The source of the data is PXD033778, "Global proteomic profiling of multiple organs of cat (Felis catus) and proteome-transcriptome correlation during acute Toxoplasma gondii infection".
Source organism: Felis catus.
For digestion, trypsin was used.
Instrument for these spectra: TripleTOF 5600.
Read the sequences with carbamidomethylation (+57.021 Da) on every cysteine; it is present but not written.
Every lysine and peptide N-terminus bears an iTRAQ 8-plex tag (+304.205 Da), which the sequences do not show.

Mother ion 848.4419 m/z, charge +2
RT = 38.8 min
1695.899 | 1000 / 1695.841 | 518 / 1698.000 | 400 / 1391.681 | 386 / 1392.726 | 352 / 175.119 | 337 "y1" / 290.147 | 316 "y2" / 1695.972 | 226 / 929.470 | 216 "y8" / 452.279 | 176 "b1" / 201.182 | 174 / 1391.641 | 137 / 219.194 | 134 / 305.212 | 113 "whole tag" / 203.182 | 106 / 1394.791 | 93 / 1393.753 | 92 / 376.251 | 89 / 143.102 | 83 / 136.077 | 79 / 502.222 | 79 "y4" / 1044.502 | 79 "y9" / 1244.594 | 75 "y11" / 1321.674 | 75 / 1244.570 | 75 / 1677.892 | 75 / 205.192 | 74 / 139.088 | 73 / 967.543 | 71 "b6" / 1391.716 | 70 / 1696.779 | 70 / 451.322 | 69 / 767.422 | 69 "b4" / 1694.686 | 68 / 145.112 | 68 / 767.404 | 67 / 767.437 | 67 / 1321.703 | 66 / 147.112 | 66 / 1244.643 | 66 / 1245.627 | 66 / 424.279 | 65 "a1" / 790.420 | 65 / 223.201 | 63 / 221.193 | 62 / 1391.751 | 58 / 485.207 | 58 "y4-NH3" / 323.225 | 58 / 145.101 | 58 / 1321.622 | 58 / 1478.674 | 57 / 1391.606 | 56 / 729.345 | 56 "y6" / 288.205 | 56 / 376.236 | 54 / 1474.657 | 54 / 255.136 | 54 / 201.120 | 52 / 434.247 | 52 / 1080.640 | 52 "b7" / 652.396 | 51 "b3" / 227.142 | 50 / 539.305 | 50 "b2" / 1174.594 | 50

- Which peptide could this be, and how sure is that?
  1. FSLDTVINPDDR | 0.99